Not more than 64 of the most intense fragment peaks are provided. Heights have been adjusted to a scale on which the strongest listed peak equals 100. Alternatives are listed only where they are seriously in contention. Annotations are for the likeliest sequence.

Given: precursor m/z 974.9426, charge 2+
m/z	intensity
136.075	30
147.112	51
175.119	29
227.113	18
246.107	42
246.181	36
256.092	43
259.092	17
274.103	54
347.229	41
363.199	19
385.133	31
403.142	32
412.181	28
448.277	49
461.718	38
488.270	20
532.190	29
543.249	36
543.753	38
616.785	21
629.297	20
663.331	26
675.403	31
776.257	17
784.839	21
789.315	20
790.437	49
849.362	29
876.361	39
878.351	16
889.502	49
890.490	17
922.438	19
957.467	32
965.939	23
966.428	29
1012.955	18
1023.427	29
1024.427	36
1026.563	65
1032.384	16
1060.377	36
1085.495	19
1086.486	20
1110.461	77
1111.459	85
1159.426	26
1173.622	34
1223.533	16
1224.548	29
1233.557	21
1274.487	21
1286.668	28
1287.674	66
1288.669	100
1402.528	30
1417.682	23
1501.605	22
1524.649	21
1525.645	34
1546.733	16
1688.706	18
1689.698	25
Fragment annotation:
  147.112 y1+ +K
  246.181 y2+ +V
  347.229 y3+ +T
  448.277 y4+ +T
  675.403 y6+ +QV
  790.437 y7+ +D
  889.502 y8+ +V
  1026.563 y9+ +H
  1173.622 y10+ +F
  1288.669 y11+ +D
  1417.682 y12+ +E
  1546.733 y13+ +E
  274.103 b2+ +D(cam)T
  403.142 b3+ +E
  532.190 b4+ +E
  776.257 b6+ +ED
  1060.377 b8+ +FH
  1274.487 b10+ +VD
  1402.528 b11+ +Q
  1501.605 b12+ +V
  256.092 b2-H2O+
  385.133 b3-H2O+
  246.107 a2+
  1032.384 a8+
  965.939 prec-H2O++
  966.428 prec-NH3++
  259.092 internal EE
Candidate peptides:
1) D(cam)TEEEDFHVDQVTTVK 55%
2) (cam)-DTEEEDFHVDQVTTVK 20%
3) something unlisted 25%
Same sequence; the site is what is uncertain.
Observed mass: 1947.871 Da

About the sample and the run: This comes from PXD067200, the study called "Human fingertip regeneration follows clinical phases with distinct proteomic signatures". The analysed material came from Homo sapiens. The peptides come from proteins digested with trypsin. MS instrument: Q Exactive HF.